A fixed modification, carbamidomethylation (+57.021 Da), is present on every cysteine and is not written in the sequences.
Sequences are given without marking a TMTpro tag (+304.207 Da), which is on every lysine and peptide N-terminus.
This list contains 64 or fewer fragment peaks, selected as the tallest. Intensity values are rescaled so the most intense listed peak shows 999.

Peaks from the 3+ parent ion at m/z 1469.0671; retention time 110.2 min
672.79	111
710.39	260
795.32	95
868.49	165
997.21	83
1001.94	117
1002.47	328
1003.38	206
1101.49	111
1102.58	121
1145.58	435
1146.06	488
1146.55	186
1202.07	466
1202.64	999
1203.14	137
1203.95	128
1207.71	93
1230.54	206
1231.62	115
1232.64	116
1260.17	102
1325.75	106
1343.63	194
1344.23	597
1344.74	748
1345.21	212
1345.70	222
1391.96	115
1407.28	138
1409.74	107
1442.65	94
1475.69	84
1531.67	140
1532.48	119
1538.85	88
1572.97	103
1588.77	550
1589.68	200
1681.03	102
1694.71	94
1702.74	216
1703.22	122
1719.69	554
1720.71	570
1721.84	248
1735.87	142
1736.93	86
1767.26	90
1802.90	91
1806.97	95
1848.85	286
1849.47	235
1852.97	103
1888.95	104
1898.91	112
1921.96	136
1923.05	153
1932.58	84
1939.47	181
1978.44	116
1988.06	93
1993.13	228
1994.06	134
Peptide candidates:
#1 SHCLAEVENDEMPADLPSLAADYVESKDVCK [0.99]
Mods: only the fixed ones | Formula: C170[13C]21H305N41[15N]6O64S3 | Error: +1.1 ppm | Explained intensity: 59% | Order not shown by the fragments: S1-A5, N9-M12, P13-D15, P17-L19, A21-D22, V24-E25, S26-D28, V29-K31
Fragment assignments: b9^2 or y6^2 (672.79); y3 (710.39); y9^2 (868.49); y12^2 (997.21); b15^2 (1001.94); b6 (1002.47); b6 M+1 (1003.38); b7 (1101.49); y24^3 (1102.58); y15^2 (1146.06); y16^2 (1202.64); b8 (1230.54); b8 M+1 (1231.62); y19^2 (1343.63); y6 (1344.74); b10-NH3 (1442.65); b25^2 or y22^2 (1531.67); y8 (1572.97); b11 or y23^2 (1588.77); b12-NH3 or y25^2 (1702.74); b12 (1719.69); b12 M+1 (1720.71); y9 (1735.87); y9 M+1 (1736.93); y26^2 (1767.26); b28^2 (1848.85); b29-H2O^2 (1888.95); y11 (1921.96); y11 M+1 (1923.05); y12 (1993.13); y12 M+1 (1994.06)

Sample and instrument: Species sampled: Macaca mulatta. Sample details: run type: fraction series; material: seminal fluid; mixed conditions: pre-THC, moderate THC, heavy THC and post-discontinuation samples plus pooled reference. Proteins were proteolysed with trypsin. Source instrument: Orbitrap Fusion. Fragments were measured at unit resolution, so match them within 0.5 m/z.